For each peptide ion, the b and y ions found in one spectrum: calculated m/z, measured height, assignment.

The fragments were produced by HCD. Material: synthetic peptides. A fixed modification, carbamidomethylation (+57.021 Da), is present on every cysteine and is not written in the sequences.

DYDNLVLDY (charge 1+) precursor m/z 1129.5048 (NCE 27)
```
279.098 10 b(2)
297.108 4 y(2)
394.124 9 b(3)
410.192 2 y(3)
508.167 31 b(4)
509.261 2 y(4)
621.251 100 b(5)
720.320 30 b(6)
833.404 6 b(7)
948.431 2 b(8)
```

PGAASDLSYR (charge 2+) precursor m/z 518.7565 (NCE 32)
```
155.081 39 b(2)
175.119 9 y(1)
226.119 41 b(3)
297.156 14 b(4)
338.182 3 y(2)
384.188 2 b(5)
425.214 7 y(3)
499.215 5 b(6)
538.298 28 y(4)
653.325 13 y(5)
740.357 44 y(6)
811.394 37 y(7)
882.432 39 y(8)
939.453 100 y(9)
```

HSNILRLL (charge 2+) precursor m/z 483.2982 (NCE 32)
```
132.102 3 y(1)
225.098 27 b(2)
245.186 2 y(2)
339.141 3 b(3)
361.209 9 b(6)²⁺
401.287 4 y(3)
417.751 9 b(7)²⁺
452.225 6 b(4)
514.371 11 y(4)
565.309 1 b(5)
627.455 10 y(5)
741.498 44 y(6)
828.530 100 y(7)
```

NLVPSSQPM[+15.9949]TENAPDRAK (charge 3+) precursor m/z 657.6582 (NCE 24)
```
228.134 16 b(2)
327.203 22 b(3)
623.298 1 y(11)²⁺
774.360 1 y(14)²⁺
822.886 100 y(15)²⁺
872.420 13 y(16)²⁺
1245.589 2 y(11)
```

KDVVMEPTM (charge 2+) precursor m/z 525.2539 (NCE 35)
```
150.058 100 y(1)
244.129 28 b(2)
251.106 57 y(2)
343.198 31 b(3)
348.159 96 y(3)
351.678 3 b(6)²⁺
400.205 1 b(7)²⁺
442.266 33 b(4)
450.728 4 b(8)²⁺
477.201 6 y(4)
573.307 34 b(5)
702.349 99 b(6)
799.402 5 b(7)
900.450 17 b(8)
```

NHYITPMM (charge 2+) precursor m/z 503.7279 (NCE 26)
```
150.058 97 y(1)
252.109 17 b(2)
281.099 13 y(2)
315.156 4 b(5)²⁺
363.682 23 b(6)²⁺
378.152 49 y(3)
415.172 22 b(3)
479.199 7 y(4)
528.257 30 b(4)
629.304 100 b(5)
726.357 9 b(6)
857.397 59 b(7)
```

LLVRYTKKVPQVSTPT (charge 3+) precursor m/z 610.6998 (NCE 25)
```
120.066 2 y(1)
217.118 93 y(2)
227.175 1 b(2)
318.166 5 y(3)
405.198 1 y(4)
501.827 3 b(8)²⁺
551.361 10 b(9)²⁺
663.916 4 b(11)²⁺
713.451 12 b(12)²⁺
729.378 2 y(7)
756.967 11 b(13)²⁺
807.490 100 b(14)²⁺
874.551 2 b(7)
1101.714 2 b(9)
```

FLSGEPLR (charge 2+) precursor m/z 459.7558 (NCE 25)
```
261.160 22 b(2)
348.192 3 b(3)
385.256 8 y(3)
386.222 2 y(7)²⁺
514.298 1 y(4)
571.320 10 y(5)
658.352 100 y(6)
771.436 8 y(7)
```

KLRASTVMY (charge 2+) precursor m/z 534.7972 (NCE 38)
```
182.081 72 y(1)
278.682 2 b(5)²⁺
313.122 33 y(2)
329.206 12 b(6)²⁺
378.740 21 b(7)²⁺
398.287 8 b(3)
444.260 2 b(8)²⁺
469.325 2 b(4)
556.357 6 b(5)
657.404 42 b(6)
756.473 100 b(7)
827.408 4 y(7)
887.513 29 b(8)
940.492 5 y(8)
```

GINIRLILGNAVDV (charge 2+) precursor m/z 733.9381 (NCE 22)
```
118.086 2 y(1)
171.113 3 b(2)
233.113 31 y(2)
285.156 6 b(3)
332.182 15 y(3)
398.240 4 b(4)
403.219 8 y(4)
517.262 1 y(5)
532.832 11 b(10)²⁺
568.351 100 b(11)²⁺
574.283 25 y(6)
617.885 53 b(12)²⁺
648.885 2 y(12)²⁺
667.425 5 b(6)
675.399 39 b(13)²⁺
687.367 22 y(7)
780.509 46 b(7)
800.451 3 y(8)
893.593 64 b(8)
913.535 2 y(9)
950.615 7 b(9)
1064.657 14 b(10)
1069.636 3 y(10)
1135.695 34 b(11)
1234.763 20 b(12)
1296.763 2 y(12)
```

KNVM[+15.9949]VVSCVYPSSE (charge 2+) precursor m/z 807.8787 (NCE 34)
```
148.060 11 y(1)
235.092 28 y(2)
243.145 1 b(2)
322.124 13 y(3)
342.214 3 b(3)
387.713 1 b(7)²⁺
419.177 100 y(4)
467.728 1 b(8)²⁺
489.249 4 b(4)
582.241 16 y(5)
588.317 10 b(5)
687.386 13 b(6)
774.418 4 b(7)
934.448 9 b(8)
1033.517 16 b(9)
1196.580 11 b(10)
```

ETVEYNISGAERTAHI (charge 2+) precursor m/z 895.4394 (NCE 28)
```
231.098 12 b(2)
269.161 32 y(2)
330.166 9 b(3)
340.198 3 y(3)
459.209 21 b(4)
584.807 3 y(11)²⁺
597.347 9 y(5)
622.272 6 b(5)
666.339 18 y(12)²⁺
726.389 9 y(6)
730.860 21 y(13)²⁺
736.315 9 b(6)
780.394 21 y(14)²⁺
797.426 9 y(7)
829.892 29 b(15)²⁺
830.918 9 y(15)²⁺
849.399 9 b(7)
854.448 35 y(8)
941.480 100 y(9)
1054.564 35 y(10)
1168.607 47 y(11)
1331.670 29 y(12)
1349.633 3 b(12)
1460.713 15 y(13)
1521.718 18 b(14)
```

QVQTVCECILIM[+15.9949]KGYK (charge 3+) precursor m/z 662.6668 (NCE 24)
```
147.113 6 y(1)
228.134 27 b(2)
356.193 3 b(3)
367.198 3 y(3)
434.752 3 y(7)²⁺
571.309 7 y(9)²⁺
635.830 11 y(10)²⁺
642.328 9 y(5)
715.846 100 y(11)²⁺
716.340 86 b(6)
755.412 12 y(6)
765.380 55 y(12)²⁺
815.904 87 y(13)²⁺
868.496 16 y(7)
879.933 80 y(14)²⁺
929.467 7 y(15)²⁺
1005.413 2 b(8)
1270.653 2 y(10)
```

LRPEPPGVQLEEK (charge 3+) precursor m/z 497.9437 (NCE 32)
```
147.113 6 y(1)
248.648 5 b(4)²⁺
270.192 16 b(2)
276.155 14 y(2)
297.174 19 b(5)²⁺
345.700 4 b(6)²⁺
367.245 5 b(3)
373.208 1 y(6)²⁺
374.211 5 b(7)²⁺
405.198 9 y(3)
423.745 5 b(8)²⁺
450.245 10 y(8)²⁺
496.288 100 b(4)
498.772 15 y(9)²⁺
518.282 22 y(4)
593.341 37 b(5)
646.341 27 y(5)
745.409 11 y(6)
747.415 66 b(7)
802.430 35 y(7)
846.483 11 b(8)
899.483 39 y(8)
974.542 2 b(9)
996.536 1 y(9)
```